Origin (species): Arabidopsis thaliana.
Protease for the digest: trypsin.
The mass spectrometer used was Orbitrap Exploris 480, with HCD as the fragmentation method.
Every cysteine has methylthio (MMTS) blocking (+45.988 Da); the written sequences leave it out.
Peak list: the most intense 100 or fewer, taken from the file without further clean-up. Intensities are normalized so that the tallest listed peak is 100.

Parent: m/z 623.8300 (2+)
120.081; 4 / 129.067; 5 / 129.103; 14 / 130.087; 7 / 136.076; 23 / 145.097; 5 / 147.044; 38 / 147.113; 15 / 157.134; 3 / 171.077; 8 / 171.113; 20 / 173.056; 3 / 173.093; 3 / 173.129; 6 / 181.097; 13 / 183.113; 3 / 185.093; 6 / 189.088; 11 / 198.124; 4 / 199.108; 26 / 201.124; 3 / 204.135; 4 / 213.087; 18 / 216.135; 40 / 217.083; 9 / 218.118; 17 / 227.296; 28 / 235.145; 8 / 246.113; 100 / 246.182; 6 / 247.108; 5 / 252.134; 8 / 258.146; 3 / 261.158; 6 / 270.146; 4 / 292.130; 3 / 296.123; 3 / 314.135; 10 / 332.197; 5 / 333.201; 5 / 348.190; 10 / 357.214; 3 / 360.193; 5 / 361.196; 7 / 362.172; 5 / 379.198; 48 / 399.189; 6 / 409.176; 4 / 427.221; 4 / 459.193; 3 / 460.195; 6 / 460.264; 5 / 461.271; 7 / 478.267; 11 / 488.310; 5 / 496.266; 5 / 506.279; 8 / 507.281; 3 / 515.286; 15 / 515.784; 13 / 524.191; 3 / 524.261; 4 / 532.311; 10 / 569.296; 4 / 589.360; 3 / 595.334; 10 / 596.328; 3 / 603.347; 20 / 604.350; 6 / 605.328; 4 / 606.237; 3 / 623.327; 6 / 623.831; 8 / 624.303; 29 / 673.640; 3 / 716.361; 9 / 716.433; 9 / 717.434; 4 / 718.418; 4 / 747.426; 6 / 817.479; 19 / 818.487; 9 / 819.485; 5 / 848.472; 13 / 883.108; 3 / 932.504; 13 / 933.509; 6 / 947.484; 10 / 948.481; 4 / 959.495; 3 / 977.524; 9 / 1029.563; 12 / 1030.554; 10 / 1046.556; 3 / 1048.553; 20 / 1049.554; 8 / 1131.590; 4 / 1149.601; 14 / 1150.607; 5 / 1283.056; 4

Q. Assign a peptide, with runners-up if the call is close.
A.
1) PTAETSATIEVK	0.99

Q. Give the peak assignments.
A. 129.103 -> y_1-18; 130.087 -> y_1-17; 147.113 -> y_1; 171.113 -> a_2; 181.097 -> b_2-18; 199.108 -> b_2; 246.182 -> y_2; 252.134 -> b_3-18; 270.146 -> b_3; 357.214 -> y_3-18; 399.189 -> b_4; 488.310 -> y_4; 589.360 -> y_5; 623.831 -> p^2; 747.426 -> y_7; 848.472 -> y_8; 977.524 -> y_9; 1030.554 -> y_10-18; 1048.553 -> y_10; 1049.554 -> y_10 isotope; 1131.590 -> y_11-18; 1149.601 -> y_11; 1150.607 -> y_11 isotope

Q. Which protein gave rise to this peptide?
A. Lipoyl-binding domain-containing protein (Q9LW10), residues 62 to 73 (shared; other genes: 3).

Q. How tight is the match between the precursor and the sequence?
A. Referenced to the computed m/z of 623.8299, the error is +0.2 ppm.

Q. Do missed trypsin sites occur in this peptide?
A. None were missed.

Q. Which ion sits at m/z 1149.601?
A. At m/z 1149.601: y_11, corresponding to the last 11 residues (TAETSATIEVK), charge 1+.